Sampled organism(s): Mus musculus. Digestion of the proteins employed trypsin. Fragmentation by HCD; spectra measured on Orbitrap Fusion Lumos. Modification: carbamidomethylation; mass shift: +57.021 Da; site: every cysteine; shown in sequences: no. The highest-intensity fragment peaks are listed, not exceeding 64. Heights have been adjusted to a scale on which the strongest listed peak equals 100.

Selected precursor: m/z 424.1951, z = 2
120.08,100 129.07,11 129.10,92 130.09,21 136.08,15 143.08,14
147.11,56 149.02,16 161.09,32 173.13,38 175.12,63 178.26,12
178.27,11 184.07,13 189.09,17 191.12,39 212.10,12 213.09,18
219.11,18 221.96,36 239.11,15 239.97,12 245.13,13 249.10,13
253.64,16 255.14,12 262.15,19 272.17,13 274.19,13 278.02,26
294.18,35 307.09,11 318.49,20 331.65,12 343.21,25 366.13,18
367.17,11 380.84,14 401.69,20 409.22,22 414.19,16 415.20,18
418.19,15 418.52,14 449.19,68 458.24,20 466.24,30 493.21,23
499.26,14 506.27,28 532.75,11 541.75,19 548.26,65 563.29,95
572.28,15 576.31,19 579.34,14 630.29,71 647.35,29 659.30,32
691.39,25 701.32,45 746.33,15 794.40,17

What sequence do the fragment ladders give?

In neutral form, the 2+ precursor at m/z 424.1951 has a mass of 846.376 Da.

y-ion series, C-terminus onward, starting at 19.018 (water plus a proton):
y1 147.11: +128.09 = K
y2 294.18: +147.07 = F
y3 409.22: +115.04 = D
y4 572.28: +163.06 = Y
y5 659.30: +87.02 = S
y6 746.33: +87.03 = S
Remainder from the last y ion to MH+: 101.05 = T

Matched to TSSYDFK, 846.376 Da calc.

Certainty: 0.99
Identified fragments:
- immonium F, 120.08
- y1-H2O, 129.10
- y1-NH3, 130.09
- immonium Y, 136.08
- y1, 147.11
- a2, 161.09
- b2, 189.09
- y2, 294.18
- SYD internal, 366.13
- y3, 409.22
- precursor-H2O++, 415.20
- y4, 572.28
- y5, 659.30
- y6, 746.33
Further peaks fit a co-eluting peptide: HTGAVLKGPFSR, charge 3, m/z 423.91; its peaks: y1 175.12, b2 239.11, y2 262.15, b4 367.17, b5 466.24, y4 506.27, y5 563.29, y6 691.39